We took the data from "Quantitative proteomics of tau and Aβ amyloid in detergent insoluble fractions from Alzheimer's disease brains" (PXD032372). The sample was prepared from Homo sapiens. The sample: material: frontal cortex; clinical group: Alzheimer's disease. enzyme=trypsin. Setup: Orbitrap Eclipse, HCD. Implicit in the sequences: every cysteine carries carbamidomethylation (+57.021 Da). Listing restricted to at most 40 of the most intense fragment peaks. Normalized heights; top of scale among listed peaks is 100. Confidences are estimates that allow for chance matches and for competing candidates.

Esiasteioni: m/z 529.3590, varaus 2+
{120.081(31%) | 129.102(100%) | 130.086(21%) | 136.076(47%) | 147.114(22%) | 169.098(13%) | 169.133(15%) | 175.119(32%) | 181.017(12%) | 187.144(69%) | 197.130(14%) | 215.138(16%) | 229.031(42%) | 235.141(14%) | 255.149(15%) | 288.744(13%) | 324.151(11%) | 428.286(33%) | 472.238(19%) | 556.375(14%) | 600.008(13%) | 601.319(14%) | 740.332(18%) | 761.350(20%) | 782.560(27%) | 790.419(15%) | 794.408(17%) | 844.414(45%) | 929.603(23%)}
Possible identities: {"KFILKPAIK": 0.99}
Mods: none; Elemental formula: C53H92N12O10; Mass error: -2.4 ppm; Intensity explained: 36%; Cleavages seen: 5 of 8; Protein: Microtubule-associated protein 2 (MAP2, P11137); Location: 1484-1492
Matched peaks:
147.114 y1
428.286 y4
556.375 y5
782.560 y7
929.603 y8
129.102 y1-H2O
130.086 y1-NH3
120.081 immonium F